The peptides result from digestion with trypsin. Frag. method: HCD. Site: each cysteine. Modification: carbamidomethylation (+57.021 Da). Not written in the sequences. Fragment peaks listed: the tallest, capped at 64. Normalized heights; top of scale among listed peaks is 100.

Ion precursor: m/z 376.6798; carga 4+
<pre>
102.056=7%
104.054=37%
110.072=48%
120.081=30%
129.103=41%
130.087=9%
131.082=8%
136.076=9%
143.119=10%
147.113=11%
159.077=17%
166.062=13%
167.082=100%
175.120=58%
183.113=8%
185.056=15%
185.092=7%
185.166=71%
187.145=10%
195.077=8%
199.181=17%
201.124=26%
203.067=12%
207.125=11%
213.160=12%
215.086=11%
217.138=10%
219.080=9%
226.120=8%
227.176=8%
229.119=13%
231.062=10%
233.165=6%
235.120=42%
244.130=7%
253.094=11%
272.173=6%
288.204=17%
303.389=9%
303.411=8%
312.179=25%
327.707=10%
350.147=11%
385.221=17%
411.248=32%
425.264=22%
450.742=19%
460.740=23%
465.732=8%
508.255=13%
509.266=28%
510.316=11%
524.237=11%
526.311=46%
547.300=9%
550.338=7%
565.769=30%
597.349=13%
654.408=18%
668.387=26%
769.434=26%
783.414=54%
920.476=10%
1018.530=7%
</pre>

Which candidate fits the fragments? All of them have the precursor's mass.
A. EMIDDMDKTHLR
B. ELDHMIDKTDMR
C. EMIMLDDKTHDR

Candidate A, EMIDDMDKTHLR. The number of matched b and y ions is 11 for A, 1 for B and 2 for C.

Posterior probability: 99%
Annotated peaks: {"a1+": 102.056, "Imm-M": 104.054, "Imm-H": 110.072, "y1+": 175.120, "y2+": 288.204, "y5++": 327.707, "y6++": 385.221, "y3+": 425.264, "y7++": 450.742, "y8++": 508.255, "y4+": 526.311, "y9++": 565.769, "y5+": 654.408, "y6+": 769.434}